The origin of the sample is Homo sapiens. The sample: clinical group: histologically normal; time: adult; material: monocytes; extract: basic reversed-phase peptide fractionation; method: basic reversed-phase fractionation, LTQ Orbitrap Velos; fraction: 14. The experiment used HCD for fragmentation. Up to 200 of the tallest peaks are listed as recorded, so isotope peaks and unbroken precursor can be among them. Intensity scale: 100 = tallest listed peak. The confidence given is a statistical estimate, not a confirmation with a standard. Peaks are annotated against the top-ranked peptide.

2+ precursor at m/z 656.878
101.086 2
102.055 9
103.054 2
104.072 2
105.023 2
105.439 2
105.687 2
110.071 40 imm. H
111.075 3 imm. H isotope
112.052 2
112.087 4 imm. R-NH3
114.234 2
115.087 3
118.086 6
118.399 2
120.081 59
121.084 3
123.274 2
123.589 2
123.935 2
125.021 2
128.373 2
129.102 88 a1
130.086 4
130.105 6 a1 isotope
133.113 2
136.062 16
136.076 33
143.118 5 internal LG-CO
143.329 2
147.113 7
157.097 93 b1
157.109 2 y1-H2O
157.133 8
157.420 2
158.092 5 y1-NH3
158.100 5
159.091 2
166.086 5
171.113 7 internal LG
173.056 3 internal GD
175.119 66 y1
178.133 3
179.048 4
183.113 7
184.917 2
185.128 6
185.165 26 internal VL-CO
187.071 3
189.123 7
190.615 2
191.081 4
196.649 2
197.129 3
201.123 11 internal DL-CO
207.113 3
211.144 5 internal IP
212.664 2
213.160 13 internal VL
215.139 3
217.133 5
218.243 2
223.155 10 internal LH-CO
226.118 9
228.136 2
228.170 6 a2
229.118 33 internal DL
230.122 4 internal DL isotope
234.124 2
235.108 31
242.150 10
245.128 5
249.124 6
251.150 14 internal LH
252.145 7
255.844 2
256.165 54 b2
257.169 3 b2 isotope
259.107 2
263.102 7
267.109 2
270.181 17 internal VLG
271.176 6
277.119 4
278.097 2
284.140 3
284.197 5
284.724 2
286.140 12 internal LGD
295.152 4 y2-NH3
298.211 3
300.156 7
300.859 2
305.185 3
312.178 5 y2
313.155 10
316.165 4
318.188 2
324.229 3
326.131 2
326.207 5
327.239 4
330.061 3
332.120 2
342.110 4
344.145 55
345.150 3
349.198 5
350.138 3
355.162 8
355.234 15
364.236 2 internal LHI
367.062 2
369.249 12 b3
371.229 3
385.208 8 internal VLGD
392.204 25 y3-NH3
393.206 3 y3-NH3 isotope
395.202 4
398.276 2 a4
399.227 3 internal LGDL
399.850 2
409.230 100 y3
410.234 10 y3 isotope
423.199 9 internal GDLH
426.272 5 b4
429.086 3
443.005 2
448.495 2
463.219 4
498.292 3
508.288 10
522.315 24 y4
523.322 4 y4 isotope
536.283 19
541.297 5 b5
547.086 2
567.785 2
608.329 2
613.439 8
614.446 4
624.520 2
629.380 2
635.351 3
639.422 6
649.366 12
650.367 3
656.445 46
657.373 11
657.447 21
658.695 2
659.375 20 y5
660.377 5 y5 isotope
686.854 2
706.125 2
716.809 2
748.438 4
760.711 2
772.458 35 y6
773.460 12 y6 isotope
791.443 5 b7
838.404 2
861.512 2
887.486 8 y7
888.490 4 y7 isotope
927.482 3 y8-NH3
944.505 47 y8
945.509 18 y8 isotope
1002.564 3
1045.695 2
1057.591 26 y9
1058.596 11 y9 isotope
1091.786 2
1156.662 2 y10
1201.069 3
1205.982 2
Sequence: (carb)-LVLGDLHIPHR
Conf.: very strong
Could also be: nothing close
Modified residues: carbamylation on the N-terminus | Formula: C59H97N19O15 | Calculated mass: 1311.7412 Da | Matched intensity: 57% | Bond coverage: 10 of 10 | Protein match: Vacuolar protein sorting-associated protein 29 (VPS29, Q9UBQ0) | Position in protein: 4-14 | Measured neutral mass: 1311.741 Da | Order not shown by the fragments: none